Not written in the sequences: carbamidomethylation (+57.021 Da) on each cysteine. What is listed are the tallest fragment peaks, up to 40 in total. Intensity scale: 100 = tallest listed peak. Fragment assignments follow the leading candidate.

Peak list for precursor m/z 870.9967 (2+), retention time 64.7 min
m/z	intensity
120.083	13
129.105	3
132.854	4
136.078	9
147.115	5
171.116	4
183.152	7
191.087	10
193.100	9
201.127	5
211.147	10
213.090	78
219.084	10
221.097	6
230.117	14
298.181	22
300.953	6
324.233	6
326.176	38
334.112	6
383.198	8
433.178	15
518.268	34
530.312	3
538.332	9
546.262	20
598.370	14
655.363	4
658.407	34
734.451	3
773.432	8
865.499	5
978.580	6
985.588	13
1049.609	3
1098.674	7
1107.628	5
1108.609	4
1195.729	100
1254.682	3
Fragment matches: y1-H2O = 129.105, Y immonium = 136.078, y1 = 147.115, internal IP-CO = 183.152, a2 = 193.100, y2-NH3 = 201.127, internal IP = 211.147, internal PD = 213.090, b2 = 221.097, internal IPL = 324.233, internal PDI = 326.176, b4 = 433.178, a5 = 518.268, internal PLIVD = 538.332, b5 = 546.262, y11 2+ = 598.370, y6 = 658.407, y7 = 773.432, y9 = 985.588, y10 = 1098.674, y11 = 1195.729
Candidate: GYPDIPLIVDPVMIAK
Est. probability: 0.90
PTMs: none; Formula: C82H133N17O22S; Calculated monoisotopic mass: 1739.9532 Da; Cleavages seen: 8 of 15; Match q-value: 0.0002; Protein match: Hydroxymethylpyrimidine/phosphomethylpyrimidine kinase (thiD, A0A2X0RQJ5); Taxon: Brochothrix thermosphacta; Measured neutral mass: 1739.979 Da; Stretches of unproven order: G1-Y2, P3-D4, I8-V9, P11-A15

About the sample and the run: Experimental condition: material: bacterial cells; medium: meat simulation medium; time: exponential growth phase. Peptides were produced with trypsin as the protease. MS2 spectra: HCD, acquired on Q Exactive HF-X.